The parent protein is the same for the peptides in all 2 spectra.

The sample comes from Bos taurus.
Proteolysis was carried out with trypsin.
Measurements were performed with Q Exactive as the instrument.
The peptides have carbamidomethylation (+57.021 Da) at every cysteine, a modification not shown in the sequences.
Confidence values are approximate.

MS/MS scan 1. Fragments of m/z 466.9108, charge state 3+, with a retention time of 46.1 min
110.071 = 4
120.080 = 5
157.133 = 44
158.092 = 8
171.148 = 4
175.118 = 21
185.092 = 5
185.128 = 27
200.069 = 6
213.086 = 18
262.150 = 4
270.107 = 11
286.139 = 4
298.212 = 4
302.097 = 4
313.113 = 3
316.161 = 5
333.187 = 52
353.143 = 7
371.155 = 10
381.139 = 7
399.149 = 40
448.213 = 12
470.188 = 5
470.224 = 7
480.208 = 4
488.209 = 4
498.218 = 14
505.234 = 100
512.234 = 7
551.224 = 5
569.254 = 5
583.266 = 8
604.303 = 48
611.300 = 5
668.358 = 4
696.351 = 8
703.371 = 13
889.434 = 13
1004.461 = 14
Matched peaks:
175.118 y1
333.187 y3
448.213 y4
505.234 y5
604.303 y6
703.371 y7
889.434 y9
1004.461 y10
185.128 b2
298.212 b3
696.351 b7
158.092 y1-NH3
316.161 y3-NH3
488.209 y5-NH3
157.133 a2
668.358 a7
185.092 int PD-CO
213.086 int PD
270.107 int PDG
286.139 int GEV
302.097 int DGE
399.149 int PDGE
498.218 int PDGEV
Matches:
1. AILPDGEVVGDSAR (99%)

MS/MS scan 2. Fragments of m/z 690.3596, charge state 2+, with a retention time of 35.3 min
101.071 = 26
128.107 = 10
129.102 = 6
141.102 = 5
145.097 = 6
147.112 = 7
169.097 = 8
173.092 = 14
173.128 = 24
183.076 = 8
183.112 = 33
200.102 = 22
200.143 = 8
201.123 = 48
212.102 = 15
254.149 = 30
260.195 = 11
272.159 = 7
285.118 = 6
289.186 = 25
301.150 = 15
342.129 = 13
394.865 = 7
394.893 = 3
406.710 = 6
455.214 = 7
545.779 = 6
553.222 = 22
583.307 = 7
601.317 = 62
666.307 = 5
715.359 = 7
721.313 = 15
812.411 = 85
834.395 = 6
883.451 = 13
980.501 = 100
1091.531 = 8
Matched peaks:
147.112 y1
260.195 y2
601.317 y5
715.359 y6
812.411 y7
406.710 y7++
883.451 y8
980.501 y9
201.123 b2
272.159 b3
129.102 y1-H2O
583.307 y5-H2O
1091.531 y10-NH3
545.779 y10-H2O++
183.112 b2-H2O
254.149 b3-H2O
173.128 a2
141.102 int PA-CO
145.097 int TA-CO
169.097 int PA
173.092 int TA
200.102 int AQ
212.102 int PN
301.150 int TAQ
342.129 int PED
455.214 int PEDL
553.222 int PNPED
666.307 int PNPEDL
101.071 immonium Q
Matches:
1. VTAQPAPNPEDLK (99%)

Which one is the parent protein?
Alpha-2-macroglobulin (A2M, Q7SIH1).